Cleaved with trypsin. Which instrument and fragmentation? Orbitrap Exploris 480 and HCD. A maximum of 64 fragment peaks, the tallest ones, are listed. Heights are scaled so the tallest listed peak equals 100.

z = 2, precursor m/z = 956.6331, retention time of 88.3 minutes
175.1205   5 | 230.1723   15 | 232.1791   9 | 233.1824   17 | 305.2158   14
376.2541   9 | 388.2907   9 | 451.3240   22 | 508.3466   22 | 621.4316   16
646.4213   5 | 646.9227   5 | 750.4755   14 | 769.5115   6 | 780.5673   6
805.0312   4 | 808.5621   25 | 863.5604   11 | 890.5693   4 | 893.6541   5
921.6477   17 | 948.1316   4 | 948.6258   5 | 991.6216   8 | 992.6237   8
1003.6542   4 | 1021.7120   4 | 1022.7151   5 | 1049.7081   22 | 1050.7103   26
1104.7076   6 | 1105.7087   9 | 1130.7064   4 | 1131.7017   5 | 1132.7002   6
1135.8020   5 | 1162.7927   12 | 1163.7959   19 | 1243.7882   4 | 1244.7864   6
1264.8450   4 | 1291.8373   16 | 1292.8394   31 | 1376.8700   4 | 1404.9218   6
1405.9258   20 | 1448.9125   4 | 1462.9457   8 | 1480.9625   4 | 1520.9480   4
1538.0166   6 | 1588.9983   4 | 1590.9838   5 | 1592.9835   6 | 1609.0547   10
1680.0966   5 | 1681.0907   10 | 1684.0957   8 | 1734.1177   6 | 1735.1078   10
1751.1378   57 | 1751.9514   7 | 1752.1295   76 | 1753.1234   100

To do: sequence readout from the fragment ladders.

The neutral mass is 1911.252 Da for the 2+ precursor at m/z 956.6331.

With water plus a proton (19.018) as the starting point, the y ladder from the C-terminus reads:
y1 451.3240: +432.3062 = K(+304.21)
y2 508.3466: +57.0226 = G
y3 621.4316: +113.0850 = L/I
y4 750.4755: +129.0439 = E
y5 863.5604: +113.0849 = L/I
y6 991.6216: +128.0612 = Q
y7 1104.7076: +113.0860 = L/I
From the last y ion to the whole peptide (MH+): 807.55 = perhaps A + K(+304.21), after taking off the terminal +304.21 (order unknown)

Take a proton (1.007) as the start and read the b series from the N-terminus:
b1 376.2541: +375.2468 = A with the terminal +304.21
b2 808.5621: +432.3080 = K(+304.21)
b3 921.6477: +113.0856 = L/I
b4 1049.7081: +128.0604 = Q
b5 1162.7927: +113.0846 = L/I
b6 1291.8373: +129.0446 = E
b7 1404.9218: +113.0845 = L/I
From the last b ion to the whole peptide (MH+, less water): 489.33 = perhaps G + K(+304.21) (order unknown)

We match the spectrum to [+304.2071]-AK[+304.2071]LQIELGK[+304.2071], calculated mass 1911.234 Da. The mass differences alone cannot distinguish L from I.

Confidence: near certain
Fragment matches:
cleaved tag 305.2158
b1+ 376.2541
y1+ 451.3240
y2+ 508.3466
y3+ 621.4316
b6++ 646.4213
b6++ 13C 646.9227
y4+ 750.4755
a2+ 780.5673
b2+ 808.5621
y5+ 863.5604
a3+ 893.6541
b3+ 921.6477
y6+ 991.6216
y6+ 13C 992.6237
a4+ 1021.7120
a4+ 13C 1022.7151
b4+ 1049.7081
b4+ 13C 1050.7103
y7+ 1104.7076
b5+ 1162.7927
b6+ 1291.8373
b7+ 1404.9218